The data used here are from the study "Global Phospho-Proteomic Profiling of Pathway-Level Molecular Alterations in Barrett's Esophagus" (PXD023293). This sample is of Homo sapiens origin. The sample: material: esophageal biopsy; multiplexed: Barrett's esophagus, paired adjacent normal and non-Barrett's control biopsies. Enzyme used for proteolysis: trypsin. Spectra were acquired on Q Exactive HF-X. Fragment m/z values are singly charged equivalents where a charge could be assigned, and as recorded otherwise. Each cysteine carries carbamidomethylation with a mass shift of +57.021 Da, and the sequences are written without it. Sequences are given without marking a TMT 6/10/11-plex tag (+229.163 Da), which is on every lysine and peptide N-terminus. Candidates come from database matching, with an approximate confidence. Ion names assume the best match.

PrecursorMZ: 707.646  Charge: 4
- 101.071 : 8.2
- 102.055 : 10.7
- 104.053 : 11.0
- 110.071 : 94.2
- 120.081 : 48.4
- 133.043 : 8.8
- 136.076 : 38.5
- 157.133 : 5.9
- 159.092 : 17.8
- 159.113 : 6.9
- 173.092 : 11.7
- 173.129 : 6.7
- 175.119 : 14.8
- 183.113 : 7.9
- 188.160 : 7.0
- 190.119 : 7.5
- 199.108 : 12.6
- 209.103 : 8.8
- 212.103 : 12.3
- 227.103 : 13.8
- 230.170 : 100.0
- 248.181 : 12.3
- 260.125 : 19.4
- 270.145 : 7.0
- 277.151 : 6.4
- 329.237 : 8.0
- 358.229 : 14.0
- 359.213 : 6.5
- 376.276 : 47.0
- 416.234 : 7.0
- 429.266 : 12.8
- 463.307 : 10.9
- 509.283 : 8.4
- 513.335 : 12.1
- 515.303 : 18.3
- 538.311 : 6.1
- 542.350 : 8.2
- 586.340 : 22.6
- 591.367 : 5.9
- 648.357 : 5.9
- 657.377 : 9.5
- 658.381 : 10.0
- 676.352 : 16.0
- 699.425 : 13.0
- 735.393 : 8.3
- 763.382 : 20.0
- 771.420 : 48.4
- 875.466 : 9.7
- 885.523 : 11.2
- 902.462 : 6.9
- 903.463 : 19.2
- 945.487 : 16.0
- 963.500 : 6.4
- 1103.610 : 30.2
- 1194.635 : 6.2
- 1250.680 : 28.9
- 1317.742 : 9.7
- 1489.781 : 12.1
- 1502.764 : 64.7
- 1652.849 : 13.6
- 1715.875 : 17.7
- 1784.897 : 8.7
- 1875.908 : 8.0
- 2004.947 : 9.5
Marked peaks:
y1	376.276
y2	463.307
y3	591.367
y7++	515.303
y15+++	648.357
b1	329.237
b7	885.523
b12++	735.393
y15-NH3++	963.500
imm. Q	101.071
imm. E	102.055
imm. H	110.071
imm. Y	136.076
tag ion	230.170
Likeliest peptide: VALSGLDVYAHNVETVPELQSK - strong
Calculated mass: 2826.5533 Da; Share of listed intensity explained: 34%; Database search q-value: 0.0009; Organism: Homo sapiens; Precursor neutral mass: 2826.555 Da; Residues the ladder does not order: A2-D7, V8-N12, V13-T15, V16-L19